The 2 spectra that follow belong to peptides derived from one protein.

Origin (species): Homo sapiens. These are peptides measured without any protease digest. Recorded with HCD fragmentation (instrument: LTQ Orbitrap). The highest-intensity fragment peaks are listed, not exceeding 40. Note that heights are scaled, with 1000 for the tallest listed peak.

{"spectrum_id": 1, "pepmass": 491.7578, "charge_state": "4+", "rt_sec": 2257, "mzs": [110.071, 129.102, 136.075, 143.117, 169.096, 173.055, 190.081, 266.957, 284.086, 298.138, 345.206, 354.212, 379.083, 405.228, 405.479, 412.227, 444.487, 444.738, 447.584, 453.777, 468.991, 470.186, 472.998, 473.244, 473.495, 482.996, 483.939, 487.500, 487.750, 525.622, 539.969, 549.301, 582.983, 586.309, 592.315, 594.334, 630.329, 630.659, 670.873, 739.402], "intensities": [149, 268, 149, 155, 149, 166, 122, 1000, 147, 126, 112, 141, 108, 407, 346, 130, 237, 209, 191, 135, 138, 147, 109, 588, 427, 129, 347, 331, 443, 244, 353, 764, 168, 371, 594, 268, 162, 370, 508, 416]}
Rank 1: [Gln->pyro-Glu]-QRTPKIQVYSRHPAENG (high, 99%)
Fragment annotation:
* 110.071 = immonium H
* 136.075 = immonium Y
* 173.055 = y2-NH3
* 190.081 = y2
* 298.138 = PAE internal
* 345.206 = b6-H2O 2+
* 354.212 = b6 2+
* 447.584 = b11 3+
* 470.186 = y5-NH3
* 487.500 = parent-NH3 4+
* 487.750 = parent-NH3 4+ M+1
* 525.622 = b13 3+
* 592.315 = b15 3+
* 594.334 = b5
* 630.329 = b16 3+
* 670.873 = b11 2+
* 739.402 = b12 2+

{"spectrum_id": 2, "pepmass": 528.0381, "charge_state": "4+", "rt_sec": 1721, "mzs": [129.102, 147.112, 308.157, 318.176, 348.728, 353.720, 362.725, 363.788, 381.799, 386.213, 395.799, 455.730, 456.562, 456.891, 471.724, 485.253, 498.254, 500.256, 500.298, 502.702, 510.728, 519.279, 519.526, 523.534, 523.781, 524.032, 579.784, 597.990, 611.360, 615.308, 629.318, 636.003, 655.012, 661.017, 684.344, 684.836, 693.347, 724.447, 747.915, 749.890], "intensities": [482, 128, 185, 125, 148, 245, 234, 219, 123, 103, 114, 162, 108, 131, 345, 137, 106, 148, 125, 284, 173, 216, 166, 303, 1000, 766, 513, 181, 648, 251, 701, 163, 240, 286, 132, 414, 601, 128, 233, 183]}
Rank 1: QRTPKIQVYSRHPAENGK (high, 99%)
Fragment annotation:
* 129.102 = y1-H2O
* 147.112 = y1
* 308.157 = y6 2+
* 318.176 = y3
* 353.720 = b6-H2O 2+
* 362.725 = b6 2+
* 386.213 = b3
* 498.254 = y9 2+
* 500.256 = y13 3+
* 523.534 = parent-H2O 4+
* 523.781 = parent-NH3 4+
* 524.032 = parent-NH3 4+ M+1
* 579.784 = y10 2+
* 597.990 = b15 3+
* 611.360 = b5
* 615.308 = y6
* 629.318 = y11 2+
* 636.003 = b16 3+
* 655.012 = b17 3+
* 684.344 = y12-H2O 2+
* 684.836 = y12-NH3 2+
* 693.347 = y12 2+
* 724.447 = b6
* 747.915 = b12 2+
* 749.890 = y13 2+

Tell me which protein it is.
Beta-2-microglobulin (B2M, P61769).

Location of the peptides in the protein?
QRTPKIQVYSRHPAENG (22-38), QRTPKIQVYSRHPAENGK (22-39).

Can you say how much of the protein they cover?
18 of 119 amino acid residues (15%).